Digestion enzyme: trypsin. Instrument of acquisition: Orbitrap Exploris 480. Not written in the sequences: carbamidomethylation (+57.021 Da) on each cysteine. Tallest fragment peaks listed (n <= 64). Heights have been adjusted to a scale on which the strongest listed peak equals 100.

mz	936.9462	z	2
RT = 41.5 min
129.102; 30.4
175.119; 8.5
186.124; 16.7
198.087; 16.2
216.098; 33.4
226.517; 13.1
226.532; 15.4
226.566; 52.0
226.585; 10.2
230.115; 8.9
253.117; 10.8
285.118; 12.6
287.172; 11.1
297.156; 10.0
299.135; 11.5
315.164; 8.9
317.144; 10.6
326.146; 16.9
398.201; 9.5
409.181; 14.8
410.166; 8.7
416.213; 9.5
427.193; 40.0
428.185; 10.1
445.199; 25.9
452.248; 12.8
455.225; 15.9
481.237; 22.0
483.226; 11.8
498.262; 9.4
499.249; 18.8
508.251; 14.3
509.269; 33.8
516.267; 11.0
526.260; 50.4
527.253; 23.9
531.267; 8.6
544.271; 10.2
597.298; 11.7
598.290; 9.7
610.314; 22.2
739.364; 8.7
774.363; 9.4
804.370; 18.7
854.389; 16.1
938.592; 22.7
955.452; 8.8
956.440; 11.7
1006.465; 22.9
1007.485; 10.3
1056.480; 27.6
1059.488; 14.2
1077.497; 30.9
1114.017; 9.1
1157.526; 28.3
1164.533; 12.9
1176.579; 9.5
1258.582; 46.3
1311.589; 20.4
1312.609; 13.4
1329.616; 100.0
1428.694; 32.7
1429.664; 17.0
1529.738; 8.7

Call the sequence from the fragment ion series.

Given a precursor m/z of 936.9462 and a charge of 2+, the neutral mass equals 1871.878 Da.

y series, C-terminal residue first, counted from water plus a proton (19.018):
y2 253.117: +234.099 = a mass that would fit A + Y, or F + S, or H + P
y4 452.248: +199.131 = a mass that would fit A + K
y5 509.269: +57.021 = G
y6 610.314: +101.045 = T
y7 739.364: +129.050 = E
y8 854.389: +115.025 = D
y9 955.452: +101.063 = T
y10 1056.480: +101.028 = T
y11 1157.526: +101.046 = T
y12 1258.582: +101.056 = T
y13 1329.616: +71.034 = A
y14 1428.694: +99.078 = V
y15 1529.738: +101.044 = T
Spacing between the final y ion and MH+: 343.15 = a stretch that the mass alone does not identify

The b series goes from the N-terminus, and its starting value is a proton (1.007):
b? 230.115: +229.108 = a mass that would fit Q + T
b? 445.199: +215.084 = a mass that would fit N + T, or Q + S
b? 544.271: +99.072 = V

Joining the ladders at b 230.115 and y 1529.738: 114.04 = N

What the steps support is [gap 229.108]NTVATTTTDETG[gap 199.131][gap 234.099]; they leave the rest open.

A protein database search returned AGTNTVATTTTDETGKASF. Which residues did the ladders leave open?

- AGT: calculated 229.106, observed 229.108
- KA: calculated 199.132, observed 199.131
- SF: calculated 234.100, observed 234.099
The peptide's calculated mass is 1871.875 Da.

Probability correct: 99%
Peak assignments: y13 1329.616 | b6-H2O 526.260 | y12 1258.582 | b5-H2O 427.193 | y5 509.269 | int. TN 216.098 | y14 1428.694 | y11 1157.526 | y10 1056.480 | b5 445.199 | b6-NH3 527.253 | y6 610.314 | y13-H2O 1311.589 | b4-H2O 326.146 | int. GK 186.124 | int. TN-H2O 198.087 | y8 854.389 | y13-NH3 1312.609 | y4 452.248 | b7-H2O 597.298 | int. TNT-H2O 299.135 | int. TGK 287.172 | y2 253.117 | int. TNT 317.144 | b6 544.271 | b5-NH3 428.185 | int. NTV-H2O 297.156 | b7-NH3 598.290 | int. TNTV 416.213 | int. NTV 315.164 | b3 230.115 | y9 955.452 | y7 739.364 | y15 1529.738